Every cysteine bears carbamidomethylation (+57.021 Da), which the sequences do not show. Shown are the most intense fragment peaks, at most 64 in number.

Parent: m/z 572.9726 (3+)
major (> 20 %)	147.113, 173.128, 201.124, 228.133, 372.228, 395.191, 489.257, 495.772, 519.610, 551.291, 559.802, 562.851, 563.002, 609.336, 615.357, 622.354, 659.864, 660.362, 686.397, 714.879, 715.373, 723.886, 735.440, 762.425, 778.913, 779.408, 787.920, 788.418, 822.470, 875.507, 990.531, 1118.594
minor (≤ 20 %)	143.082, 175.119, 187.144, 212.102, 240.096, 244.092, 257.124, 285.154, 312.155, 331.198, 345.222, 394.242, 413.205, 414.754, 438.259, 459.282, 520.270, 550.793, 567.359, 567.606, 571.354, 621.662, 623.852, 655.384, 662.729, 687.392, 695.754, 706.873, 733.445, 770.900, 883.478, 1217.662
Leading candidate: [Carbamyl]-VQQTVQDLFGRAPSK, firm, 99%
Calculated mass: 1715.8955 Da
Precursor error: +0.3 ppm
Cleavages seen: 11 of 14
From protein: Stress-70 protein, mitochondrial (HSPA9, P38646)
Peak labels: 143.08 -> b1, 147.11 -> y1, 173.13 -> internal-TV-CO, 201.12 -> internal-TV, 228.13 -> internal-VQ, 244.09 -> internal-QD, 257.12 -> internal-QQ, 331.20 -> y3, 438.26 -> y8 2+, 495.77 -> y9 2+, 550.79 -> y10-H2O 2+, 551.29 -> y10-NH3 2+, 559.80 -> y10 2+, 609.34 -> y11 2+, 615.36 -> y6, 659.86 -> y12 2+, 660.36 -> y12 2+ isotope, 714.88 -> y13-H2O 2+, 715.37 -> y13-NH3 2+, 723.89 -> y13 2+, 762.43 -> y7, 778.91 -> y14-H2O 2+, 779.41 -> y14-NH3 2+, 787.92 -> y14 2+, 788.42 -> y14 2+ isotope, 875.51 -> y8, 990.53 -> y9, 1118.59 -> y10, 1217.66 -> y11

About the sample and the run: Sample source (organism): Homo sapiens. Recorded for this sample: strain: NB4; material: cells; medium: RPMI-1640; method: label-free nanoLC-MS/MS, Q Exactive, Top10 HCD. The protein sample was treated with trypsin for digestion. MS2 fragmentation method: HCD.